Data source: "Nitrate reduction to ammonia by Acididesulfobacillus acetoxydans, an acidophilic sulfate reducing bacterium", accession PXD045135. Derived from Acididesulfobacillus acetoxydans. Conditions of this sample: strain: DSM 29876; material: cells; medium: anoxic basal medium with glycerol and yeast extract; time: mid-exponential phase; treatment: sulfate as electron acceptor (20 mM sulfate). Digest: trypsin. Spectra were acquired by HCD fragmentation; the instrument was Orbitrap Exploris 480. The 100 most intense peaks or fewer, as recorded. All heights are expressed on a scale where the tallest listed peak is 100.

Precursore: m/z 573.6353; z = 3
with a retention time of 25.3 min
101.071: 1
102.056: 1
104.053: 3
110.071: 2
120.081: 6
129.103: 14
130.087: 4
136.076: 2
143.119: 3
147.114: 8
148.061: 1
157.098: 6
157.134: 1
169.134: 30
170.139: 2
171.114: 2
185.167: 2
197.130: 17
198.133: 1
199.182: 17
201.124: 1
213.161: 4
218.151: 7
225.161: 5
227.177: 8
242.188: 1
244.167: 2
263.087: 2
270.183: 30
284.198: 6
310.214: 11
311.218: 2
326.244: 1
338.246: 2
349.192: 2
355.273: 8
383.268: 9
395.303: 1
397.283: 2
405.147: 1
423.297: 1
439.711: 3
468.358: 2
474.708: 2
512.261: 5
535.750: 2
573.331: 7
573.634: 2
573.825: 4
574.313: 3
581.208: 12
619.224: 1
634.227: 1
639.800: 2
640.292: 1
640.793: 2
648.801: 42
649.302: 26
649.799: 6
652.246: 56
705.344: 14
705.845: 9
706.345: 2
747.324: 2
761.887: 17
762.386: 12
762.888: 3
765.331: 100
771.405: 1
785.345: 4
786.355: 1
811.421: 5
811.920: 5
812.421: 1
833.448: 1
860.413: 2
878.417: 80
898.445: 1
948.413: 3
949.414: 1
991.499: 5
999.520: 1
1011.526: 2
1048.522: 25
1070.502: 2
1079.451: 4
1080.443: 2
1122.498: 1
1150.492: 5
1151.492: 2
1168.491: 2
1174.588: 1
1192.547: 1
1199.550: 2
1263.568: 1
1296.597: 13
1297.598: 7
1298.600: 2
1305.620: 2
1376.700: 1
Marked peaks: 147.11 = y1 +K, 218.15 = y2 +A, 349.19 = y3 +M, 512.26 = y4 +Y, 1070.50 = y9, 535.75 = y9++, 1199.55 = y10 +E, 1296.60 = y11 +P, 648.80 = y11++, 705.34 = y12++ +L, 761.89 = y13++ +L, 811.42 = y14++ +V, 197.13 = b2 +PV, 310.21 = b3 +L, 423.30 = b4 +L, 129.10 = y1-H2O, 130.09 = y1-NH3, 201.12 = y2-NH3, 639.80 = y11-H2O++, 640.29 = y11-NH3++, 169.13 = a2, 395.30 = a4, 573.63 = precursor+++, 326.24 = internal VLL, 102.06 = immonium E, 104.05 = immonium M, 136.08 = immonium Y, 170.14 = a2 13C, 198.13 = b2 13C, 311.22 = b3 13C, 640.79 = y11-NH3++ 13C, 649.30 = y11++ 13C, 649.80 = y11++ 13C2, 705.85 = y12++ 13C, 706.35 = y12++ 13C2, 762.39 = y13++ 13C, 762.89 = y13++ 13C2, 811.92 = y14++ 13C, 812.42 = y14++ 13C2, 1297.60 = y11 13C, 1298.60 = y11 13C2
Suggested sequence: PVLLPESERADYMAK
Estimated probability: 99%
Mods: none; Formula: C76H123N19O24S; Calculated monoisotopic mass: 1717.8709 Da; Error: +7.6 ppm; Explained intensity: 39%; Bonds covered: 10 of 14; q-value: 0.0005; From protein: Sulfate adenylyltransferase (sat, A0A8S0WL52); Location: 15-29; Species: Acididesulfobacillus acetoxydans; Precursor neutral mass: 1717.884 Da; Cleavage: one end was not made by the enzyme